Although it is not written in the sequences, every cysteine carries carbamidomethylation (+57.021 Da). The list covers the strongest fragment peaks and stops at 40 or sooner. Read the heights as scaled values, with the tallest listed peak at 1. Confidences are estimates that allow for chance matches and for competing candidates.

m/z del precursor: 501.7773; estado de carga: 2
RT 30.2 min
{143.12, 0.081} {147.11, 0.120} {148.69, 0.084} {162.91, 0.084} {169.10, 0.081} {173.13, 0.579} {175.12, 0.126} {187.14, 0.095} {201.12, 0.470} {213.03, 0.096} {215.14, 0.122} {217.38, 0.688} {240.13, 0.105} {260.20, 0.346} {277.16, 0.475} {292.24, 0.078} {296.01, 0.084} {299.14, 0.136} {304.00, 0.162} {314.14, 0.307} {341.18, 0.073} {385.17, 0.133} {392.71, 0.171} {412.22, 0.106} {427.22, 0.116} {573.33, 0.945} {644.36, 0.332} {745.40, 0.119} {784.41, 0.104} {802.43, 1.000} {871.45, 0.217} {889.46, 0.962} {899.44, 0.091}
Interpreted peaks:
m/z 147.11: y1
m/z 260.20: y2
m/z 573.33: y5
m/z 644.36: y6
m/z 745.40: y7
m/z 802.43: y8
m/z 889.46: y9
m/z 201.12: b2
m/z 784.41: y8-H2O
m/z 392.71: y8-H2O^2
m/z 871.45: y9-H2O
m/z 240.13: b3-H2O
m/z 341.18: b4-H2O
m/z 412.22: b5-H2O
m/z 173.13: a2
m/z 169.10: int(AP)
m/z 314.14: int(PTD)
m/z 385.17: int(APTD)
m/z 427.22: int(PTDL)
Peptide: LSGTAPTDLK
Probability: 0.99
Modified residues: none
Chemical formula: C43H75N11O16
Theoretical neutral mass: 1001.5393 Da
Matched intensity: 72%
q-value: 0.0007

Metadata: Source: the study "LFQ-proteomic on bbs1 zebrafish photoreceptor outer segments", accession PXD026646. This one is from Danio rerio. Conditions of this sample: material: photoreceptor outer segments (retina); genotype: wild type sibling; time: adult, 5 months; extract: sucrose gradient enriched outer segments. The enzyme used for digestion was trypsin. Recorded with HCD fragmentation (instrument: Q Exactive HF).